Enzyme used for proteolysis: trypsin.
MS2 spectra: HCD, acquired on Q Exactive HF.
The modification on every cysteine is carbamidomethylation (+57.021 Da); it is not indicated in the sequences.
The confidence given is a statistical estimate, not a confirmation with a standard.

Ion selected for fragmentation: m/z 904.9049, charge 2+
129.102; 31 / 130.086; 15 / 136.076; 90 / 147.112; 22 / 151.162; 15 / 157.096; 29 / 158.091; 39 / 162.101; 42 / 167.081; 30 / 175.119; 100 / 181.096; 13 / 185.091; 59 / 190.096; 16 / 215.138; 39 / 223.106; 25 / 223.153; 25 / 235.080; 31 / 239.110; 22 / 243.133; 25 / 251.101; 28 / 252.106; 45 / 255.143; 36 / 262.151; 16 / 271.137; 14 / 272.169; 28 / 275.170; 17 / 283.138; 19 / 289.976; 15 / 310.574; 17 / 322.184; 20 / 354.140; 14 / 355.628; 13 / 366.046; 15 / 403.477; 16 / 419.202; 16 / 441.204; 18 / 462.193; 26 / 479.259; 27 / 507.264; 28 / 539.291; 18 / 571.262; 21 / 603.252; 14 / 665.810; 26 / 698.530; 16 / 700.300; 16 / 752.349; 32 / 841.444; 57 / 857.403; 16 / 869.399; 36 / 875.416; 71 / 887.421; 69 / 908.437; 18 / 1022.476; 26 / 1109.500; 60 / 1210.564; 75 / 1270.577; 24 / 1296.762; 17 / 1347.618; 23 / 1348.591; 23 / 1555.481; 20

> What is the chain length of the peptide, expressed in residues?
A total of 16 residues.

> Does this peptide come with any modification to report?
No.

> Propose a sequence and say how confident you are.
PSYNHTSNGVNMANFR
Conf.: 90%

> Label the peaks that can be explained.
136.076 [Y immonium] | 157.096 [a2] | 158.091 [y1-NH3] | 167.081 [b2-H2O] | 175.119 [y1] | 185.091 [b2] | 223.106 [internal SY-CO] | 239.110 [internal HT] | 251.101 [internal SY] | 252.106 [internal NH] | 271.137 [internal NGV] | 322.184 [y2] | 419.202 [y3-NH3] | 462.193 [b4] | 507.264 [y4] | 665.810 [y12-NH3++] | 700.300 [b6] | 752.349 [y6] | 908.437 [y8] | 1022.476 [y9] | 1109.500 [y10] | 1210.564 [y11] | 1347.618 [y12]

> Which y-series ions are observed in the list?
y1, y2, y4, y6, y8, y9, y10, y11 and y12.